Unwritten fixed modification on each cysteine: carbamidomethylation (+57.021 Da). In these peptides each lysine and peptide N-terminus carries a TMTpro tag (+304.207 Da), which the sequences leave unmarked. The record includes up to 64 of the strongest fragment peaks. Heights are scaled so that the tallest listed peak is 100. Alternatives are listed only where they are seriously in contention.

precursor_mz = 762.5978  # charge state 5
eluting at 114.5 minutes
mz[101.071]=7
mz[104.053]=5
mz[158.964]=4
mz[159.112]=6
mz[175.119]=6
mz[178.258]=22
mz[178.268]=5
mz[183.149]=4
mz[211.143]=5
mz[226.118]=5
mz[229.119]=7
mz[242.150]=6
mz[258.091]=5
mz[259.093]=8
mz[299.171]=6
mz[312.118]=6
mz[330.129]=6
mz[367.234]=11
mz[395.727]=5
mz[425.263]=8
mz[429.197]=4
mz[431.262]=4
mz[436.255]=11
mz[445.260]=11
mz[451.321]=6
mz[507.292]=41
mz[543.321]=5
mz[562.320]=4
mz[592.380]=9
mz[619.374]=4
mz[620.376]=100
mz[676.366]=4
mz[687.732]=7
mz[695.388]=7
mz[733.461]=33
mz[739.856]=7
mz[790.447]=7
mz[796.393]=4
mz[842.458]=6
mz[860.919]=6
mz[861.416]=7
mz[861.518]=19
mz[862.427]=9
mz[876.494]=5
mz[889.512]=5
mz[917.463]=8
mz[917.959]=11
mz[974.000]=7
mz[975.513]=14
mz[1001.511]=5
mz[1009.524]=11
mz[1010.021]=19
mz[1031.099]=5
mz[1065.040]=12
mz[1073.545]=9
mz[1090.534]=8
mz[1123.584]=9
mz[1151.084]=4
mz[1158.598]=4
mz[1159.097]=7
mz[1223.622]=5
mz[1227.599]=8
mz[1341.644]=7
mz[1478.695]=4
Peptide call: MALIQMGSVEEAVQALIELHNHDLGENHHLR
Estimated probability: 99%
Precursor error: +1.4 ppm | Intensity explained: 73% | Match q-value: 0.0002 | Species: Mus musculus | Stretches of unproven order: M6-E11, A12-V13, G25-E26, H29-L30
Assigned peaks: 620.376 -> b3 | 507.292 -> b2 | 733.461 -> b4 | 861.518 -> b5 | 1010.021 -> y17++ M+1 | 975.513 -> y8 | 1065.040 -> y18-NH3++ | 436.255 -> b1 | 917.959 -> y15++ M+1 | 1009.524 -> y17++ | 592.380 -> a3 | 1073.545 -> y18++ | 862.427 -> y7 | 917.463 -> y15++ | 1090.534 -> y9 | 259.093 -> int(EE) | 425.263 -> y3 | 1227.599 -> y10 | 739.856 -> y12++ | 101.071 -> imm(Q) | 861.416 -> y14++ M+1 | 229.119 -> int(VE) | 1159.097 -> y20++ M+1 | 974.000 -> y16++ | 1341.644 -> y11 | 175.119 -> y1 | 330.129 -> int(EEA) | 860.919 -> y14++ | 242.150 -> int(IQ) | 312.118 -> int(EEA-H2O) | 299.171 -> int(AVQ) | 104.053 -> imm(M) | 1478.695 -> y12 | 429.197 -> int(VEEA) | 1158.598 -> y20++ | 562.320 -> y4 | 676.366 -> y5 | 796.393 -> y13++

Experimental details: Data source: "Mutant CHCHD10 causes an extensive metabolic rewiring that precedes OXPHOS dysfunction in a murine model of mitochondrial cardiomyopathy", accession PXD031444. Organism(s): Mus musculus. Recorded for this sample: material: heart. The sample was digested using trypsin. For these measurements the instrument was Orbitrap Fusion Lumos and fragmentation was done by HCD.